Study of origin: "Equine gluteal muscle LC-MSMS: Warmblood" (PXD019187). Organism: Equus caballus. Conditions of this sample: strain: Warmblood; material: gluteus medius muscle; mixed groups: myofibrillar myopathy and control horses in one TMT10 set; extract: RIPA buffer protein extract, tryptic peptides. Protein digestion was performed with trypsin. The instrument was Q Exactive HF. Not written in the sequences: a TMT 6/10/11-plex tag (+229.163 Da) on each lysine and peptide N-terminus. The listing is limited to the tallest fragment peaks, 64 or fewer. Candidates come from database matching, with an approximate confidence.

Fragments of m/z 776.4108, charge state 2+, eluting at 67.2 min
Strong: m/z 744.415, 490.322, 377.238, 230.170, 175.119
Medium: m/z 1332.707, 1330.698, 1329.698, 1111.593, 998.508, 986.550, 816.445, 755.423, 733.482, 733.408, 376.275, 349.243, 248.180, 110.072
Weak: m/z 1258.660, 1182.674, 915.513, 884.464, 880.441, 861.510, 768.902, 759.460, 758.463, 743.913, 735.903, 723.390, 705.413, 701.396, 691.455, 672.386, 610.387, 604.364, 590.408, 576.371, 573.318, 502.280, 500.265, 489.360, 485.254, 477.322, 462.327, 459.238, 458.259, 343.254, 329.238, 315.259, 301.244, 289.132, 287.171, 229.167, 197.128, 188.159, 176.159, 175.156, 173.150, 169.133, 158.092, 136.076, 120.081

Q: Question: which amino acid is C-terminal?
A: R = arginine.

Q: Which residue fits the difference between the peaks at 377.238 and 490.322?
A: A difference of 113.084 is observed; it matches leucine or isoleucine (L/I), residue mass 113.084.

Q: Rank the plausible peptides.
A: FLNEM[+15.9949]VAPVMR (99%)

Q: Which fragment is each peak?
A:
175.119,y1
502.280,y4
573.318,y5
672.386,y6
377.238,b1
490.322,b2
604.364,b3
733.408,b4
880.441,b5
158.092,y1-NH3
289.132,y2-NH3
485.254,y4-NH3
755.423,y7-CH4SO
884.464,y8-CH4SO
998.508,y9-CH4SO
1111.593,y10-CH4SO
816.445,b5-CH4SO
915.513,b6-CH4SO
986.550,b7-CH4SO
1182.674,b9-CH4SO
349.243,a1
462.327,a2
576.371,a3
705.413,a4
744.415,parent-CH4SO 2+
120.081,imm F
230.170,cleaved tag

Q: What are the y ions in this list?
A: y1, y4, y5 and y6.

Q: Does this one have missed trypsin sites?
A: The peptide contains none.

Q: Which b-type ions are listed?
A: b1, b2, b3, b4 and b5.